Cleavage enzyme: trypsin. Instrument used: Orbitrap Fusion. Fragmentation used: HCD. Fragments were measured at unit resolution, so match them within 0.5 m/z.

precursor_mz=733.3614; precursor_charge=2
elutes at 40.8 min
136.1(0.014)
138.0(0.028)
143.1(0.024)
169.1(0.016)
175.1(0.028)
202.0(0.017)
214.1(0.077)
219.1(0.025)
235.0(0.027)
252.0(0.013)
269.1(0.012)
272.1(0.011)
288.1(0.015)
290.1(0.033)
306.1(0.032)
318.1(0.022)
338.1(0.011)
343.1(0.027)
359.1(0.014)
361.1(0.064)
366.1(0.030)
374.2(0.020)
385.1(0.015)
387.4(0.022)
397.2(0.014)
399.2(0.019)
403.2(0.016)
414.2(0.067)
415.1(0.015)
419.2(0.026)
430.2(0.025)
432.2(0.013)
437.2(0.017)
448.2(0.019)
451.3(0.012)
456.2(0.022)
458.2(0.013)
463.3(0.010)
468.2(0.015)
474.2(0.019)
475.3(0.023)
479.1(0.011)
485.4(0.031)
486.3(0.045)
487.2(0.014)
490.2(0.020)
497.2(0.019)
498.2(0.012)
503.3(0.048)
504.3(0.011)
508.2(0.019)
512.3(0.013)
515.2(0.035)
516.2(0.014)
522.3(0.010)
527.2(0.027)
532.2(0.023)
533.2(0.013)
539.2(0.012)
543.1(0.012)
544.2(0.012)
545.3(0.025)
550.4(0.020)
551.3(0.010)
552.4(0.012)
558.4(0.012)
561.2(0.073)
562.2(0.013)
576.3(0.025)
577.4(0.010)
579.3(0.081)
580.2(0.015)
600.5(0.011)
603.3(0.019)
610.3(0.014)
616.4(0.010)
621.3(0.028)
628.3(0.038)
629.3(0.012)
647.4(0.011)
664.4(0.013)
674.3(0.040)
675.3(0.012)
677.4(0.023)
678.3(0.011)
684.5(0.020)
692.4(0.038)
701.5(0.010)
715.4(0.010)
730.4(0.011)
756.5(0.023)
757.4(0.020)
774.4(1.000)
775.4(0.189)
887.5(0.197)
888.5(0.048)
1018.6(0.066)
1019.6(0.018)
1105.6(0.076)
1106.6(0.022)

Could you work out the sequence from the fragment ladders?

The uncharged mass of the precursor at m/z 733.3614 (2+) is 1464.708 Da.

Reading from the C-terminal end, the y series starts at water plus a proton (19.018):
y1 175.1: +156.1 = R
y ion 374.2: +199.1 = a gap consistent with A + K/Q
y ion 475.3: +101.1 = T
y ion 576.3: +101.0 = T
y ion 677.4: +101.1 = T
y ion 774.4: +97.0 = P
y ion 887.5: +113.1 = L/I
y ion 1018.6: +131.1 = M
y ion 1105.6: +87.0 = S
The last y ion falls 360.1 short of MH+, which corresponds to an unread stretch

We read the b series from the N-terminus, starting from a proton (1.007):
b2 143.1: +142.1 = perhaps A + A
b3 214.1: +71.0 = A
b4 361.1: +147.0 = perhaps F, or M(+15.99)
b6 579.3: +218.2 = a gap consistent with A + F, or A + M(+15.99), or M + S
b7 692.4: +113.1 = L/I

Sequence with mass gaps: <gap 142.1>A<gap 147.0>SMLPTTT<gap 199.1>R. I and L are not distinguished.

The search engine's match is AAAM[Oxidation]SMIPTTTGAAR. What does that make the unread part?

The gap of 142.1 is AA, calculated 142.074.
The gap of 147.0 is M[Oxidation], calculated 147.035.
The gap of 199.1 is GAA, calculated 199.096.
Whole peptide: calculated 1464.706 Da, measured 1464.708.

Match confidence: 99%
Peaks accounted for: 143.1: b2; 175.1: y1; 214.1: b3; 343.1: b4-H2O; 361.1: b4; 374.2: y4; 430.2: b5-H2O; 475.3: y5; 561.2: b6-H2O; 562.2: b6-H2O isotope; 576.3: y6; 577.4: y6 isotope; 579.3: b6; 580.2: b6 isotope; 674.3: b7-H2O; 675.3: b7-H2O isotope; 677.4: y7; 678.3: y7 isotope; 692.4: b7; 756.5: y8-H2O; 774.4: y8; 775.4: y8 isotope; 887.5: y9; 888.5: y9 isotope; 1018.6: y10; 1019.6: y10 isotope; 1105.6: y11; 1106.6: y11 isotope